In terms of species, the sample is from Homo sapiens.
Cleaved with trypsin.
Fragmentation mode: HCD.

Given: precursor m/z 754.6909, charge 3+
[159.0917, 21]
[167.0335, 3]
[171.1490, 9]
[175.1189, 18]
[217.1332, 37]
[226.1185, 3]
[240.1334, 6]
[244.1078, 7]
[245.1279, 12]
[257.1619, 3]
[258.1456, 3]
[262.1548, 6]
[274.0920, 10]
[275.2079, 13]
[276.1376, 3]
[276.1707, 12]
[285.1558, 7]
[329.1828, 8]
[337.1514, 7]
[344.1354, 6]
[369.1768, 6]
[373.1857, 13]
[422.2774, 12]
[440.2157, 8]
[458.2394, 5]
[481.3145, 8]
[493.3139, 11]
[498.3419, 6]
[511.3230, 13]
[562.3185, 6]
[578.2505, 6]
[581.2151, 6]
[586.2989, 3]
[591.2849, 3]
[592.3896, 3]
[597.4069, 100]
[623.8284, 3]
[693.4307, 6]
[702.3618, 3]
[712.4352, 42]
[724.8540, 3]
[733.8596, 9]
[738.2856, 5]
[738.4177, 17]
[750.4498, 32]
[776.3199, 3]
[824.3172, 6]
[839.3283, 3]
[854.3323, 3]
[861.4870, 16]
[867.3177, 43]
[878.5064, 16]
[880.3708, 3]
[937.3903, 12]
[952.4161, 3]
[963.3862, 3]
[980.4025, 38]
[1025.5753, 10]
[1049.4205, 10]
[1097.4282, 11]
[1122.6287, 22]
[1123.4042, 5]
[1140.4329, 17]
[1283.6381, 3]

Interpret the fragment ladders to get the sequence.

For the precursor at m/z 754.6909 in charge state 3+, the neutral mass is 2261.051 Da.

y series, read from the C-terminus, starting from water plus a proton (19.018):
y2 275.2079: +256.1901 = a mass that would fit K + K
y3 422.2774: +147.0695 = F
y4 493.3139: +71.0365 = A
y5 592.3896: +99.0757 = V
y6 693.4307: +101.0411 = T
y7 750.4498: +57.0191 = G
y8 878.5064: +128.0566 = Q
y9 1025.5753: +147.0689 = F
y10 1122.6287: +97.0534 = P
The whole peptide (MH+) lies 1139.43 above the last y ion, matching a stretch of undetermined residues

b series, N-terminal end first, starting from the mass of a proton (1.007):
b(n) 344.1354: +343.1281 = a stretch of undetermined residues
b(n) 578.2505: +234.1151 = maybe A + Y, or F + S, or H + P; order not shown
b(n) 738.2856: +160.0351 = C(+57.02)
b(n) 867.3177: +129.0321 = E
b(n) 980.4025: +113.0848 = L/I
b(n) 1140.4329: +160.0304 = C(+57.02)

Sequence with mass gaps: [gap 343.1281][gap 234.1151]C[Carbamidomethyl]ELC[Carbamidomethyl]PFQGTVAF[gap 256.1901]. Mass does not tell L from I, so L stands for either.

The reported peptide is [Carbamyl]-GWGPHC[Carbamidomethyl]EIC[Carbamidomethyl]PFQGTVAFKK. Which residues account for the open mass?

- [Carbamyl]-GWG: calculated 343.128, observed 343.1281
- PH: calculated 234.112, observed 234.1151
- KK: calculated 256.190, observed 256.1901
Peptide mass: 2261.051 Da (calculated).

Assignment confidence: 0.99
Marked peaks:
159.0917,Imm-W
240.1334,GTV-H2O internal
258.1456,GTV internal
275.2079,y2
329.1828,GTVA internal
344.1354,b3
373.1857,PFQ internal
422.2774,y3
493.3139,y4
578.2505,b5
592.3896,y5
693.4307,y6
738.2856,b6
750.4498,y7
776.3199,b13-H2O++
839.3283,a7
861.4870,y8-NH3
867.3177,b7
878.5064,y8
952.4161,a8
980.4025,b8
1025.5753,y9
1122.6287,y10
1140.4329,b9